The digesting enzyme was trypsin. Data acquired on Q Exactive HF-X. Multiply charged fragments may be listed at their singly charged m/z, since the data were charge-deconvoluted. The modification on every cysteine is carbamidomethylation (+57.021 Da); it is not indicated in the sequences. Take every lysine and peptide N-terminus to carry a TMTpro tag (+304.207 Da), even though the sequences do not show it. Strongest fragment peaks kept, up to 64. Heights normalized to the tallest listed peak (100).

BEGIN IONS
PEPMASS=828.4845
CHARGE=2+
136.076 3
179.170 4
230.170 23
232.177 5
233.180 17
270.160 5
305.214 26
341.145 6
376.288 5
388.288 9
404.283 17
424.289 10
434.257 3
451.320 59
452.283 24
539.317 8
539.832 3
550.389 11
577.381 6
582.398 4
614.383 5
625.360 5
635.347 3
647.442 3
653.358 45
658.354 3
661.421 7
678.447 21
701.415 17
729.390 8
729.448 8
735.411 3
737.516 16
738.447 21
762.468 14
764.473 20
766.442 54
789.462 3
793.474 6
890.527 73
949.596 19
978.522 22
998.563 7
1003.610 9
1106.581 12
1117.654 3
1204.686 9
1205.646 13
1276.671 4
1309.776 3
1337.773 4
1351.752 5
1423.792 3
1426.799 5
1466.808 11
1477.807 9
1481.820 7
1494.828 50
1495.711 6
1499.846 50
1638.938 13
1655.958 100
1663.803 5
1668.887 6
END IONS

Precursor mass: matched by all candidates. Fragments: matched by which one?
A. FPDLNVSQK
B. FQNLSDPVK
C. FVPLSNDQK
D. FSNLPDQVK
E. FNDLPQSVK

Choose D, FSNLPDQVK.

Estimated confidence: 0.99
Fragment matches:
* 1655.96 = parent
* 890.53 = y5
* 451.32 = y1
* 766.44 = b4
* 653.36 = b3
* 305.21 = tag ion
* 452.28 = b1
* 978.52 = b6
* 678.45 = y3
* 738.45 = a4
* 1205.65 = b8
* 1106.58 = b7
* 550.39 = y2
* 424.29 = a1
* 1204.69 = y8
* 1003.61 = y6
* 539.32 = b2
* 661.42 = y3-NH3
* 341.15 = internal PDQ
* 793.47 = y4
* 625.36 = a3
* 635.35 = b3-H2O
* 1117.65 = y7